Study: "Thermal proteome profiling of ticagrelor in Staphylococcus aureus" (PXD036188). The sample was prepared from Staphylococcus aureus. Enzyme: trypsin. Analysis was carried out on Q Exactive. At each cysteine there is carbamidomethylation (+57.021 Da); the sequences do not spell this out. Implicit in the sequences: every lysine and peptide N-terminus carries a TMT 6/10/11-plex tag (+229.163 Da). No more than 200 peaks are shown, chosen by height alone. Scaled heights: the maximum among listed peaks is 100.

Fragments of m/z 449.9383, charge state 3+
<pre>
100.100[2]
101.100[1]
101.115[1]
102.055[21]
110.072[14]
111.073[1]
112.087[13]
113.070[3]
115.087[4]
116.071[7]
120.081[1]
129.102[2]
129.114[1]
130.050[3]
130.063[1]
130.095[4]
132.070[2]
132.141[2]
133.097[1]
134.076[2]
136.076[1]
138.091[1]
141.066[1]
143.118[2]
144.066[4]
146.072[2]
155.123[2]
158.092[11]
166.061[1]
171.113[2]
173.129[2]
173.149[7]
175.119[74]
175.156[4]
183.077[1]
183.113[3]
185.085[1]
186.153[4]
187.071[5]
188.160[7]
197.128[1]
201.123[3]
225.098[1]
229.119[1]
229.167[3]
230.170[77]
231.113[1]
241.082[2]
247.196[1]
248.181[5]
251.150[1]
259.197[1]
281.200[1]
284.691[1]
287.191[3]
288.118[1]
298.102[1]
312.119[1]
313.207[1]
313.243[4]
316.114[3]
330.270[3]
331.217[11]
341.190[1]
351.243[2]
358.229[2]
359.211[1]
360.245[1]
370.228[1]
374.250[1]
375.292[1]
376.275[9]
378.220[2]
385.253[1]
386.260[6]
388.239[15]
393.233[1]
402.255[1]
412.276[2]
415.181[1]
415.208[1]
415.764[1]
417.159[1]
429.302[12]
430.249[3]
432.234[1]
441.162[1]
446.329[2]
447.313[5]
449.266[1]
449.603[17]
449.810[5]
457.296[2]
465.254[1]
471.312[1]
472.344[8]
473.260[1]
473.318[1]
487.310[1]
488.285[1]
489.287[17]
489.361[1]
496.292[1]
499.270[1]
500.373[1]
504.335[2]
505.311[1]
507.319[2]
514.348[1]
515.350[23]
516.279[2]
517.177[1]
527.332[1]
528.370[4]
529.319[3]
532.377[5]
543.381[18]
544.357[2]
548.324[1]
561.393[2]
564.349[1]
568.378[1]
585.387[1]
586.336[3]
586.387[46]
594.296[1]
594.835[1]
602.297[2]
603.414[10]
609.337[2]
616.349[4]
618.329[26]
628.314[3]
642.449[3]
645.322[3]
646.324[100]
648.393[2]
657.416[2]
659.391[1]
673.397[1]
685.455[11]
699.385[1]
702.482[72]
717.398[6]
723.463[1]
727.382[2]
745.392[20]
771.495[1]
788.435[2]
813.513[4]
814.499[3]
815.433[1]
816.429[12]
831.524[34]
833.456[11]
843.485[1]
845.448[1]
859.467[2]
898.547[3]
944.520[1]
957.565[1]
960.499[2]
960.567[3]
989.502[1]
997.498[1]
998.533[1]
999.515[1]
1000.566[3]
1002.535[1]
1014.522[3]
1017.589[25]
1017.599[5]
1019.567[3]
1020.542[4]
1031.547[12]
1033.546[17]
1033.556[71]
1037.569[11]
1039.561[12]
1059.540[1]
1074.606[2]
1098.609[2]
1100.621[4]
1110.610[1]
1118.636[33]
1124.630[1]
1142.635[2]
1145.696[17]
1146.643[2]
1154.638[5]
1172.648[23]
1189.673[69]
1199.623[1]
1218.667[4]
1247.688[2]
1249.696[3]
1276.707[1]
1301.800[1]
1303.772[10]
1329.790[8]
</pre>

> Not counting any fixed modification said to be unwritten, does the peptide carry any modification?
No, there is none to report.

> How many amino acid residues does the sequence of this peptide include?
A total of 8 residues.

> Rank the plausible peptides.
TGEEVAKR, very high, 99%

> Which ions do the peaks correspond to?
imm E = 102.055, imm R-NH3 = 112.087, imm R = 129.114, internal VA-CO = 143.118, y1-NH3+ = 158.092, internal VA = 171.113, y1+ = 175.119, internal GE = 187.071, internal EV-CO = 201.123, internal EV = 229.119, cleaved tag = 230.170, internal GEE-H2O = 298.102, internal GEE = 316.114, b1+ = 331.217, a2+ = 360.245, b2-H2O+ = 370.228, b2+ = 388.239, internal GEEV = 415.181, internal AK = 429.302, a3+ = 489.287, b3-H2O+ = 499.270, y2-NH3+ = 515.350, internal VAK = 528.370, y2+ = 532.377, y3-NH3+ = 586.387, y3+ = 603.414, a4+ = 618.329, b4-H2O+ = 628.314, b4+ = 646.324, internal EVAK = 657.416, y4-NH3+ = 685.455, y4+ = 702.482, a5+ = 717.398, b5-H2O+ = 727.382, b5+ = 745.392, a6+ = 788.435, y5-H2O+ = 813.513, y5-NH3+ = 814.499, b6+ = 816.429, y5+ = 831.524, y6+ = 960.567, y7-NH3+ = 1000.566, y7+ = 1017.589

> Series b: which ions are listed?
b1, b2, b4, b5 and b6.